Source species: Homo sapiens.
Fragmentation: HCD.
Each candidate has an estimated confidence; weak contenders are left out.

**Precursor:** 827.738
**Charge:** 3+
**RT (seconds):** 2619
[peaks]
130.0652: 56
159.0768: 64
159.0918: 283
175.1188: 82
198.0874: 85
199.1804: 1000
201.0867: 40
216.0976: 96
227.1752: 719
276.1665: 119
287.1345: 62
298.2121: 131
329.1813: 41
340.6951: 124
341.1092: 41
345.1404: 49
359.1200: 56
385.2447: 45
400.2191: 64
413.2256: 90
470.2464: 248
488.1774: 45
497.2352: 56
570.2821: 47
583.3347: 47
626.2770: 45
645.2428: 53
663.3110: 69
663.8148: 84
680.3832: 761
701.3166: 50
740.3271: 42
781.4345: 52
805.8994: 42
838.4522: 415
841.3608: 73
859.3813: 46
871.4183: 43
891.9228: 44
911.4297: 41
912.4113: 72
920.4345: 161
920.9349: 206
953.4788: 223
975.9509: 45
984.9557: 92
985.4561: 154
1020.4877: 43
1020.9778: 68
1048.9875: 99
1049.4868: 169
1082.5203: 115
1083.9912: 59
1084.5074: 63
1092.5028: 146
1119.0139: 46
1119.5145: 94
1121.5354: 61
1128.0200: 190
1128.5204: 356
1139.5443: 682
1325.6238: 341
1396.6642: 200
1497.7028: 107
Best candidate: LLASGAEGGDLTAWGEDGTPLGHTR
Confidence in the match: confident, 99%
Theoretical neutral mass: 2480.1932 Da | Share of listed intensity explained: 91% | Protein match: WD repeat-containing protein 53 (WDR53, Q7Z5U6) | Residues whose order the peaks leave open: G5-A6, G9-D10
Peak identities: y1 +R (175.1188) | y2 +T (276.1665) | y3 +H (413.2256) | y4 +G (470.2464) | y5 +L (583.3347) | y6 +P (680.3832) | y6 2+ (340.6951) | y7 +T (781.4345) | y8 +G (838.4522) | y9 +D (953.4788) | y10 +E (1082.5203) | y11 +G (1139.5443) | y12 +W (1325.6238) | y12 2+ (663.3110) | y13 +A (1396.6642) | y14 +T (1497.7028) | y15 2+ +L (805.8994) | y17 2+ +GD (891.9228) | y18 2+ +G (920.4345) | y19 2+ +E (984.9557) | y21 2+ +GA (1048.9875) | y22 2+ +S (1092.5028) | y23 2+ +A (1128.0200) | b2 +LL (227.1752) | b3 +A (298.2121) | b4 +S (385.2447) | b10 (871.4183) | y11-H2O (1121.5354) | y18-H2O 2+ (911.4297) | y19-H2O 2+ (975.9509) | y22-NH3 2+ (1083.9912) | y23-H2O 2+ (1119.0139) | y23-NH3 2+ (1119.5145) | a2 (199.1804) | int(AS) (159.0768) | int(ASG-H2O) (198.0874) | int(AE) (201.0867) | int(ASG) (216.0976) | int(ASGA) (287.1345) | int(LASG) (329.1813) | int(SGAE) (345.1404) | int(EGGD) (359.1200) | int(WGED) (488.1774) | imm(W) (159.0918) | y12 2+ 13C (663.8148) | y18 2+ 13C (920.9349) | y19 2+ 13C (985.4561) | y21 2+ 13C (1049.4868) | y23 2+ 13C (1128.5204)